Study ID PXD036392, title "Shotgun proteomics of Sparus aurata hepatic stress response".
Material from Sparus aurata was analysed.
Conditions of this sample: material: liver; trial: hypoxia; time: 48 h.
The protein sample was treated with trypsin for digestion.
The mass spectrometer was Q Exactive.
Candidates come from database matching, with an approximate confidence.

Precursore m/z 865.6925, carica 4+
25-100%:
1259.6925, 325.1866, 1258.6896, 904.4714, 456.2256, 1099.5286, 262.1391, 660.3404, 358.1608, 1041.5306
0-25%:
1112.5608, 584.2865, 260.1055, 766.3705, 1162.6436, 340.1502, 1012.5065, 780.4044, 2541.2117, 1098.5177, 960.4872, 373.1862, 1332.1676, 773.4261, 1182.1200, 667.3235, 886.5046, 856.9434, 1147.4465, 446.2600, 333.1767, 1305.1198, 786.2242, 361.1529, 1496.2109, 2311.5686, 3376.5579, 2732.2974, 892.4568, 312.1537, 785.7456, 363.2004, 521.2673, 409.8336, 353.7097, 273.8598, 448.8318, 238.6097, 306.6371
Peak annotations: 262.1391 [y2], 325.1866 [b3], 333.1767 [y3], 361.1529 [int(MQT)], 373.1862 [int(AGPF)], 446.2600 [y4], 456.2256 [b4], 521.2673 [y10++], 584.2865 [b5], 667.3235 [b6-H2O], 780.4044 [b7-H2O], 904.4714 [y9], 960.4872 [y19++], 1041.5306 [y10], 1098.5177 [b10], 1112.5608 [y11]
Suggested sequence: PNLMQTLEGNPVFVHAGPFANIAHGNSSILADK [90%]
PTMs: none; Chemical formula: C154H239N43O46S; Calculated monoisotopic mass: 3458.7405 Da; Precursor mass error: +0.1 ppm; Matched intensity: 38%; From protein: C-1-tetrahydrofolate synthase, cytoplasmic (MTHFD1, A0A671XDP8); Species: Sparus aurata; Precursor neutral mass: 3458.741 Da; Order not shown by the fragments: P1-L3, T6-N10, P11-V14, H15-I22, G25-I29, D32-K33